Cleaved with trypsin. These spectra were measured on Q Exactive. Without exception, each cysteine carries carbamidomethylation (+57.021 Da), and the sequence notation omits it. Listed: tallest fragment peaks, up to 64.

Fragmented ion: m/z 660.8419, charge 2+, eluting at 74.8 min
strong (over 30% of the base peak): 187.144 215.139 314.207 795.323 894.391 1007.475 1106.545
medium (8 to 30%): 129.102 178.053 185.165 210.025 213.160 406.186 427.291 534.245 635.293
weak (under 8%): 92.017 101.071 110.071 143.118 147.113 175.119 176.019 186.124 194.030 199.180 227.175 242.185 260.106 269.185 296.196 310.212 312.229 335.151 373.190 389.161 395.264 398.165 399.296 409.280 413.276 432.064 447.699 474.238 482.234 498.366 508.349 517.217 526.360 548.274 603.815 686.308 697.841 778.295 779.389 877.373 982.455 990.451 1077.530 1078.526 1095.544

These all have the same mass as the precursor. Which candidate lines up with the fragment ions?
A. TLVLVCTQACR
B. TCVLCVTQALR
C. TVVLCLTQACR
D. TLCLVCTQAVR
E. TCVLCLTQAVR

Chosen: A (TLVLVCTQACR).

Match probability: 0.99
Interpreted peaks: 101.071 (imm. Q), 175.119 (y1+), 185.165 (internal LV-CO), 187.144 (a2+), 213.160 (internal LV), 215.139 (b2+), 260.106 (internal VC), 296.196 (b3-H2O+), 312.229 (internal VLV), 314.207 (b3+), 335.151 (y2+), 373.190 (internal LVC), 389.161 (y3-NH3+), 398.165 (y6++), 399.296 (a4+), 406.186 (y3+), 409.280 (b4-H2O+), 427.291 (b4+), 447.699 (y7++), 474.238 (internal LVCT), 498.366 (a5+), 508.349 (b5-H2O+), 517.217 (y4-NH3+), 526.360 (b5+), 534.245 (y4+), 635.293 (y5+), 778.295 (y6-NH3+), 795.323 (y6+), 877.373 (y7-NH3+), 894.391 (y7+), 990.451 (y8-NH3+), 1007.475 (y8+), 1106.545 (y9+)